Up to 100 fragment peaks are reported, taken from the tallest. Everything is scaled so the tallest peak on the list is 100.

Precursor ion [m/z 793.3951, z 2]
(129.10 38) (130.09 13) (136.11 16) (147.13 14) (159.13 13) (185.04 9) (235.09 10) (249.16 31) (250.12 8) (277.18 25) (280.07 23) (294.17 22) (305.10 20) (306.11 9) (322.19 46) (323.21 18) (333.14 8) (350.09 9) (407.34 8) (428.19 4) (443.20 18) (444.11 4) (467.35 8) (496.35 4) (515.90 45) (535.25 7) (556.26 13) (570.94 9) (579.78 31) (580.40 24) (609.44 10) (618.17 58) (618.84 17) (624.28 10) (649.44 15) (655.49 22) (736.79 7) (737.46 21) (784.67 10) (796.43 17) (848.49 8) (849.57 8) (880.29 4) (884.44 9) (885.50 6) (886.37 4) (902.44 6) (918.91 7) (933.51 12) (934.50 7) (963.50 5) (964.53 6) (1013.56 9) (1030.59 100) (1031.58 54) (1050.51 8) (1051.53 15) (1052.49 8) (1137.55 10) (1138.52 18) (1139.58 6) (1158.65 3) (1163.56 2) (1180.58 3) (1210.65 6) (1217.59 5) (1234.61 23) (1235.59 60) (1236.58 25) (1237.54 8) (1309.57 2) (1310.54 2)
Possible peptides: {"IYC[Trioxidation]KPHFNQLFK": "fairly confident"}
PTMs: trioxidation on C3 | Calculated monoisotopic mass: 1584.7759 Da | Error: -0.1 ppm | Share of listed intensity explained: 47% | Species: Mus musculus | Precursor neutral mass: 1584.776 Da | Order not fixed by the main ion series: none
Peak labels:
y1: 147.13
y2: 294.17
y3: 407.34
y4: 535.25
y5: 649.44
y6: 796.43
y7: 933.51
y7^2: 467.35
y8: 1030.59
y8^2: 515.90
y9: 1158.65
y9^2: 579.78
y10: 1309.57
y10^2: 655.49
y11^2: 736.79
b2: 277.18
b3: 428.19
b4: 556.26
b8: 1051.53
y1-H2O: 129.10
y8-NH3: 1013.56
a2: 249.16
precursor-H2O^2: 784.67
imm. Y: 136.11
y7+i: 934.50
y8+i: 1031.58
b8+i: 1052.49

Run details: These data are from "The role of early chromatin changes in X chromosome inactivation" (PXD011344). The origin of the sample is Mus musculus. Experimental condition: strain: TX1072 female embryonic stem cell line or derived clone; material: embryonic stem cell nuclear extract; extract: anti-FLAG immunoprecipitation, on-bead digest. Enzymatic digestion was performed using trypsin. Which instrument and fragmentation? Orbitrap Fusion and HCD. Fragments were measured at unit resolution, so match them within 0.5 m/z.